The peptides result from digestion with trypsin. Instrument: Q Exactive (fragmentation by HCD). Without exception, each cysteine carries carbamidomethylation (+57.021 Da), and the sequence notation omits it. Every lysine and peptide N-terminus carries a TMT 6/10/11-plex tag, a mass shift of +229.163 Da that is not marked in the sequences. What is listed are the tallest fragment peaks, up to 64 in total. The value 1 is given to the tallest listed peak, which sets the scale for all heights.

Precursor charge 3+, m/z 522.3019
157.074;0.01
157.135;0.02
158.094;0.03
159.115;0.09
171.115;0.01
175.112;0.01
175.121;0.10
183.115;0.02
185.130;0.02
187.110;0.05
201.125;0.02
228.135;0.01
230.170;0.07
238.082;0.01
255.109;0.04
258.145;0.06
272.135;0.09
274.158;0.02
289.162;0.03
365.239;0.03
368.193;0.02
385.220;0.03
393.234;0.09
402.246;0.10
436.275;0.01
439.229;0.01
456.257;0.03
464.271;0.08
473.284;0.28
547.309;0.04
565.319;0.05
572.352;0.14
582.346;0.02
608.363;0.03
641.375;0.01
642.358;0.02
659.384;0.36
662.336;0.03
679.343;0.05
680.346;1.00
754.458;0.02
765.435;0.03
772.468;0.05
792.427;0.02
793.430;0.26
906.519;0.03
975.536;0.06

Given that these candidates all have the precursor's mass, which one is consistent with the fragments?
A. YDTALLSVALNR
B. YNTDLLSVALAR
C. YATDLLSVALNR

Answer: C
Looking at matched b and y ions, we get 11 for A, 3 for B and 13 for C.

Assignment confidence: very high
Annotation: b4 (680.346); y6 (659.384); y4 (473.284); b5 (793.430); y5 (572.352); y3 (402.246); y1 (175.121); y2-NH3 (272.135); internal SV-CO (159.115); b1 (393.234); b2 (464.271); tag ion (230.170); b7-H2O (975.536); internal SVA (258.145); b3 (565.319); internal SV (187.110); y7 (772.468); b3-H2O (547.309); a5 (765.435); y2 (289.162); y3-NH3 (385.220); a1 (365.239); y4-NH3 (456.257); y1-NH3 (158.094); b6 (906.519); b4-H2O (662.336); internal AL-CO (157.135); internal AL (185.130); internal LS-H2O (183.115); y6-NH3 (642.358); y7-H2O (754.458); internal LS (201.125); internal LN (228.135); y6-H2O (641.375); a2 (436.275); internal VA (171.115)